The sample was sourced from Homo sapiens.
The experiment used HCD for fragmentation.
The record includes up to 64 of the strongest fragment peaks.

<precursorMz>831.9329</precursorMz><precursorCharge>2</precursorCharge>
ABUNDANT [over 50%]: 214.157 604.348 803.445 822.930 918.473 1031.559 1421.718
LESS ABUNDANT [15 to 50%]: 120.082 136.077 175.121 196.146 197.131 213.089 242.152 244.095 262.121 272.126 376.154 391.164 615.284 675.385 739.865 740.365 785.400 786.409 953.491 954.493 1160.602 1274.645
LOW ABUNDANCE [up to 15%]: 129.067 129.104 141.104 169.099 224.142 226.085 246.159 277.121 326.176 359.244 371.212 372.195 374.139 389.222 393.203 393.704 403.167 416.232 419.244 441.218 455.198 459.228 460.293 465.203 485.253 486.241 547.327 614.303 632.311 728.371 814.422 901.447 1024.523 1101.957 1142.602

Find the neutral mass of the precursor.
That works out to 1661.851 Da: (m/z − 1.00728) × 2.

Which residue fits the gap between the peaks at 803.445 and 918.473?
Observed 115.028, residue mass 115.027, matched to aspartate (D).

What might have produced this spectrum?
QIFNELDQAGSTLAR
Posterior probability: 99%

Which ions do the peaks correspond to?
| m/z | ion |
|---|---|
| 120.082 | imm F |
| 129.067 | internal AG |
| 175.121 | y1 |
| 214.157 | a2 |
| 224.142 | b2-H2O |
| 226.085 | internal NE-H2O |
| 242.152 | b2 |
| 244.095 | internal NE |
| 246.159 | y2 |
| 262.121 | internal FN |
| 359.244 | y3 |
| 371.212 | b3-H2O |
| 372.195 | b3-NH3 |
| 389.222 | b3 |
| 391.164 | internal FNE |
| 460.293 | y4 |
| 485.253 | b4-H2O |
| 486.241 | b4-NH3 |
| 547.327 | y5 |
| 604.348 | y6 |
| 614.303 | b5-H2O |
| 615.284 | b5-NH3 |
| 632.311 | b5 |
| 675.385 | y7 |
| 728.371 | b6-NH3 |
| 803.445 | y8 |
| 822.930 | precursor-H2O 2+ |
| 901.447 | y9-NH3 |
| 918.473 | y9 |
| 1031.559 | y10 |
| 1142.602 | y11-H2O |
| 1160.602 | y11 |
| 1274.645 | y12 |
| 1421.718 | y13 |

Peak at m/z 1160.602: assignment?
Ion y11 is the peak at m/z 1160.602: the last 11 residues (ELDQAGSTLAR), charge 1+.

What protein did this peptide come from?
Heme oxygenase 2 (HMOX2, P30519), residues 232 to 246.